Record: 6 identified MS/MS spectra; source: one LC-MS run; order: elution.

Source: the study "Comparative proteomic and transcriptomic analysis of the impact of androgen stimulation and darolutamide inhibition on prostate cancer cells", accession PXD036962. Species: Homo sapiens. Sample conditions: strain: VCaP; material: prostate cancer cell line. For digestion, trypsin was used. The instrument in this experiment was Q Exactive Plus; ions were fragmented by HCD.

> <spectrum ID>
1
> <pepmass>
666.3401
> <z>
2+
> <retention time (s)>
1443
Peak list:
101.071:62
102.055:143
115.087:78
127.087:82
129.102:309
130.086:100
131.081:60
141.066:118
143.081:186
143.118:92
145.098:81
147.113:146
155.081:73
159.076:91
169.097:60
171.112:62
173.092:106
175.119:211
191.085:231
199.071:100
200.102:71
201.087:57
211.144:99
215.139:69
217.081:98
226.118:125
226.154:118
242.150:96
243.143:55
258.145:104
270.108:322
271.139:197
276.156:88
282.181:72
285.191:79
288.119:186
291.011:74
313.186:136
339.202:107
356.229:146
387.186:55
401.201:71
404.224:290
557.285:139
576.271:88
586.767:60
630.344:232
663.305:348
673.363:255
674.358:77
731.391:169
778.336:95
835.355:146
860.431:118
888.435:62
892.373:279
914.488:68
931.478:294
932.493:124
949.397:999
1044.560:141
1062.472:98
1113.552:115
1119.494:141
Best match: ASELAETPKEEK, probability 99%
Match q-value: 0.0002 | Precursor neutral mass: 1330.666 Da | Residues the ladder does not order: A1-S2, P8-E10
Peak labels: 270.11 b3-H2O, 129.10 y1-H2O, 931.48 y8, 630.34 y5, 288.12 b3, 731.39 y6, 147.11 y1, 102.06 imm E, 1044.56 y9, 860.43 y7, 141.07 b2-H2O, 258.15 y2-H2O, 130.09 y1-NH3, 159.08 b2, 276.16 y2, 401.20 b4, 131.08 a2, 387.19 y3-H2O

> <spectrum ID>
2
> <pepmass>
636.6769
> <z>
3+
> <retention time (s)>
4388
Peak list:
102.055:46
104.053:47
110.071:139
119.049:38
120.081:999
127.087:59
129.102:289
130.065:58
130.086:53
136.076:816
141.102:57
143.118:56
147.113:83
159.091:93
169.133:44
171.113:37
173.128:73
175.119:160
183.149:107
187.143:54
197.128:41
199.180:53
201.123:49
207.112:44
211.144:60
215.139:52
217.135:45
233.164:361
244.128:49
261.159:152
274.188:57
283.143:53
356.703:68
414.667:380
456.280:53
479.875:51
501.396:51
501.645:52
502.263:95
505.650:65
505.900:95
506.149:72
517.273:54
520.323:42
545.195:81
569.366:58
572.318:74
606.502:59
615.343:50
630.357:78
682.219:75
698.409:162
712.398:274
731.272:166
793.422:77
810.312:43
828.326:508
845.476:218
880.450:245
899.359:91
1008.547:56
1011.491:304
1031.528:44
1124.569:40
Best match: GLVHIWQAGSFPITPER, probability 90%
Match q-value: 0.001 | Precursor neutral mass: 1907.009 Da | Residues the ladder does not order: G1-L2, V3-I5, W6-F11, T14-E16
Peak labels: 120.08 imm F, 712.40 y6, 175.12 y1, 110.07 imm H, 502.26 y4, 159.09 imm W, 356.70 y6 2+, 143.12 a2, 615.34 y5, 102.06 imm E, 520.32 b5, 171.11 b2

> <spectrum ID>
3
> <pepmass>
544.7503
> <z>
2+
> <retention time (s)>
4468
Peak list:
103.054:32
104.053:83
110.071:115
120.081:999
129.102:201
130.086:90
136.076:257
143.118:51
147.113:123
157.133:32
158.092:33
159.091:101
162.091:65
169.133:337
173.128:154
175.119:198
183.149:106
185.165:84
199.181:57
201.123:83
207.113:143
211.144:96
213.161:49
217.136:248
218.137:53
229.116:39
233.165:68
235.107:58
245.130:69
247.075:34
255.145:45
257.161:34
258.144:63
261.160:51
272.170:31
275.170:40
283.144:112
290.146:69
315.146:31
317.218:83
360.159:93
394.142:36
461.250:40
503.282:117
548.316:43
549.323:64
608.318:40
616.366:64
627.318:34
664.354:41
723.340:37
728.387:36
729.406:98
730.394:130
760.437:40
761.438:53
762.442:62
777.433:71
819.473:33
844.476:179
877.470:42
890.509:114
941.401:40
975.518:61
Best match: FSMDFWQK, probability 99%
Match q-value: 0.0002 | Precursor neutral mass: 1087.486 Da | Residues the ladder does not order: none
Peak labels: 120.08 imm F, 129.10 y1-H2O, 207.11 a2, 147.11 y1, 159.09 imm W, 130.09 y1-NH3, 104.05 imm M, 258.14 y2-NH3, 235.11 b2, 461.25 y3, 275.17 y2, 608.32 y4, 941.40 y7, 723.34 y5, 394.14 internal MDF, 257.16 y2-H2O

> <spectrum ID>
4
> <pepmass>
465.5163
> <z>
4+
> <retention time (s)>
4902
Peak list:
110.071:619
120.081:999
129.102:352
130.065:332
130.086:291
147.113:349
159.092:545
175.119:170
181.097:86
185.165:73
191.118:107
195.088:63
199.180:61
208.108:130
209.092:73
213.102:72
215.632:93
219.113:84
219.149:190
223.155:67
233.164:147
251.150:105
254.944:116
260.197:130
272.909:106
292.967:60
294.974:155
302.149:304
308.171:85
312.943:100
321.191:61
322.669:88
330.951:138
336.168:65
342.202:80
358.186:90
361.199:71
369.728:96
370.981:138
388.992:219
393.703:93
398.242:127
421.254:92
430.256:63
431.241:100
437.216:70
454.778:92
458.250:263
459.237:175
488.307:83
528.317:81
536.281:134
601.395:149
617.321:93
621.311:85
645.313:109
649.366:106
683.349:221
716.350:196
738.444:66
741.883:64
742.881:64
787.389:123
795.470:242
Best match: QPLHWAAFLGHLEVLK, probability 99%
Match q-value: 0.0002 | Precursor neutral mass: 1858.036 Da | Residues the ladder does not order: Q1-A7, E13-V14
Peak labels: 120.08 imm F, 110.07 imm H, 159.09 imm W, 129.10 y1-H2O, 147.11 y1, 130.09 y1-NH3, 458.25 b4-H2O, 795.47 y7, 716.35 b6-NH3, 459.24 b4-NH3, 601.40 y5, 260.20 y2, 208.11 b2-H2O, 398.24 y7 2+, 787.39 b7-NH3, 645.31 b5-NH3, 191.12 internal AF-CO, 251.15 internal LH, 369.73 y6 2+, 393.70 b7-H2O 2+, 421.25 internal LGHL, 454.78 y8 2+, 358.19 b6-H2O 2+, 322.67 b5-H2O 2+, 621.31 b11-NH3 2+, 308.17 internal LGH, 219.11 internal AF, 488.31 y4, 528.32 y9 2+, 342.20 internal LEV, 209.09 b2-NH3, 437.22 internal GHLE, 223.16 internal LH-CO, 738.44 y6, 741.88 b13-H2O 2+, 195.09 internal GH, 321.19 b3-H2O

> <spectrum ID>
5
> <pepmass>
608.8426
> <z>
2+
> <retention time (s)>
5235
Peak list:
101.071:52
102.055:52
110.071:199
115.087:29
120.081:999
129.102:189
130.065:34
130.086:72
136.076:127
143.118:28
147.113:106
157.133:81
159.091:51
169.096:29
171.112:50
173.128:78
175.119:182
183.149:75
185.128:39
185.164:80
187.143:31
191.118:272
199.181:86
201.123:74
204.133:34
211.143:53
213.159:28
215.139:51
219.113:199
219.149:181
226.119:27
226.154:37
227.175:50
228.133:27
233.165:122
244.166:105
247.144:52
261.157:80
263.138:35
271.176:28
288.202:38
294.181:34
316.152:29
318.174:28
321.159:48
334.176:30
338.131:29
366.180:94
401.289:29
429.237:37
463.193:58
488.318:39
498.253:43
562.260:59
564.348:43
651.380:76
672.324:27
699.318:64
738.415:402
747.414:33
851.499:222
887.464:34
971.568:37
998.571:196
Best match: AFFLSSYLIR, probability 99%
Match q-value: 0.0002 | Precursor neutral mass: 1215.671 Da | Residues the ladder does not order: A1-F2
Peak labels: 120.08 imm F, 738.42 y6, 191.12 a2, 851.50 y7, 219.11 b2, 998.57 y8, 175.12 y1, 136.08 imm Y, 233.17 internal FL-CO, 366.18 b3, 199.18 internal LI-CO, 261.16 internal FL, 173.13 internal LS-CO, 651.38 y5, 201.12 internal LS, 227.18 internal LI, 564.35 y4, 288.20 y2, 401.29 y3, 271.18 y2-NH3

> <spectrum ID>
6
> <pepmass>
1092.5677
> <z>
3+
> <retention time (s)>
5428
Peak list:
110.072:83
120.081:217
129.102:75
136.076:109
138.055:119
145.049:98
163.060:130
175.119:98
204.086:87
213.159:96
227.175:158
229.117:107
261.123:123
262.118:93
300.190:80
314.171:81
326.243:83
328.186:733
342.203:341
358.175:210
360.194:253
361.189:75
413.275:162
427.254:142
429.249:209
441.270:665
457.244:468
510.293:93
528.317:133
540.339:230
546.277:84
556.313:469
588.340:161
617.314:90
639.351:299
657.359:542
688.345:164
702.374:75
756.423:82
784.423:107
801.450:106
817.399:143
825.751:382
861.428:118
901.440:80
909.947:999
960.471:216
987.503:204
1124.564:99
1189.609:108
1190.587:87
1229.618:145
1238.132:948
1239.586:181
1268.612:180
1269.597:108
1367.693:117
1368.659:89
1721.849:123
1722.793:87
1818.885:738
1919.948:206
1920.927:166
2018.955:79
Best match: VDLLVFNPPYVVTPPQEVGSHGIEAAWAGGR, probability 99%
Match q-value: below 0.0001 | Precursor neutral mass: 3274.681 Da | Residues the ladder does not order: V1-L3, F6-N7, P9-V12, P15-E17, G19-S20, G22-I23, A28-G30
Peak labels: 909.95 y18 2+, 1238.13 y24 2+, 1818.89 y18, 328.19 b3, 441.27 b4, 657.36 internal PPYVVT, 556.31 internal PPYVV, 457.24 internal PPYV, 342.20 internal DLL, 360.19 y4, 540.34 b5, 120.08 imm F, 960.47 y19 2+, 358.18 internal PPY, 1919.95 y19, 987.50 y10, 1268.61 y13, 688.35 y7, 413.28 a4, 227.18 internal LL, 1229.62 y24-NH3 2+, 817.40 y8, 261.12 internal PY, 1721.85 y17, 861.43 y17 2+, 1367.69 y14, 136.08 imm Y, 1189.61 y23 2+, 229.12 internal DL, 784.42 b7-NH3, 801.45 b7, 1124.56 y11, 175.12 y1, 213.16 internal LV, 262.12 internal FN, 617.31 y6, 1368.66 y26 2+, 546.28 y5, 326.24 internal LLV, 110.07 imm H, 314.17 internal IEA, 901.44 y18-NH3 2+, 300.19 a3, 361.19 internal VFN